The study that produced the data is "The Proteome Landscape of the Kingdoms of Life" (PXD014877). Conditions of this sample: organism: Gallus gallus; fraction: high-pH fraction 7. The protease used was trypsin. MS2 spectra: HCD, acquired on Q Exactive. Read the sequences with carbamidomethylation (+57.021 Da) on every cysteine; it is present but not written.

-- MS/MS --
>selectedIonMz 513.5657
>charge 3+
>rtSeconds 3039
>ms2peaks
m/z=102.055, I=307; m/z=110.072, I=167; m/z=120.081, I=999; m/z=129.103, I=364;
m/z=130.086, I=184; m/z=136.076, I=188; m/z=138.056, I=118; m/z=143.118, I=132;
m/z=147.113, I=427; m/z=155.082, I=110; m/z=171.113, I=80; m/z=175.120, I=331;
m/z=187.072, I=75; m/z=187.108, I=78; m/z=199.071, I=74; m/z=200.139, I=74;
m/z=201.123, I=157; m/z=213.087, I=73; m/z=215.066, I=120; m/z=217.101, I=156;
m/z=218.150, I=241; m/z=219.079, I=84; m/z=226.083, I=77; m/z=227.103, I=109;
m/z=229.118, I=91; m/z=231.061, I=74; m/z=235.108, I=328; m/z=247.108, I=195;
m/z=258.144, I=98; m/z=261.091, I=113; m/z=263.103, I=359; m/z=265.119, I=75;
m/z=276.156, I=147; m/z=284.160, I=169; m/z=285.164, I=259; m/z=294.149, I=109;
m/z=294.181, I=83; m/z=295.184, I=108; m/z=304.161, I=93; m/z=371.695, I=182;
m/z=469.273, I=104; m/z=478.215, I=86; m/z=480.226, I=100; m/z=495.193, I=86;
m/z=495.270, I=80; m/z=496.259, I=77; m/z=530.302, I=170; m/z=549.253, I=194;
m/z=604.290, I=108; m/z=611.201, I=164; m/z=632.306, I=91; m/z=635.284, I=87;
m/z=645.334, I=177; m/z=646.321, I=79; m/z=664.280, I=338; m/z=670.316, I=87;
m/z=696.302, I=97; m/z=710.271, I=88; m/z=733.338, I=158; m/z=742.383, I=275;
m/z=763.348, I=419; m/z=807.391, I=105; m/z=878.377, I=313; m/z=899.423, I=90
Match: DHNEDVSPDLQNR
Est. probability: 0.99
PTMs: none
Formula: C61H95N21O26
Calculated monoisotopic mass: 1537.6757 Da
Mass error: -0.3 ppm
Share of listed intensity explained: 18%
Bonds covered: 6 of 12
From protein: Gem nuclear organelle associated protein 5 (GEMIN5, A0A8V0YL91)
Protein's organism: Gallus gallus
Order not shown by the fragments: D1-D5, L10-N12
Fragment ions:
y1+	175.120
imm. E	102.055
y6+	742.383
y6++	371.695
y5+	645.334
y4+	530.302
imm. H	110.072
b5+	611.201
b6+	710.271
y11-NH3++	635.284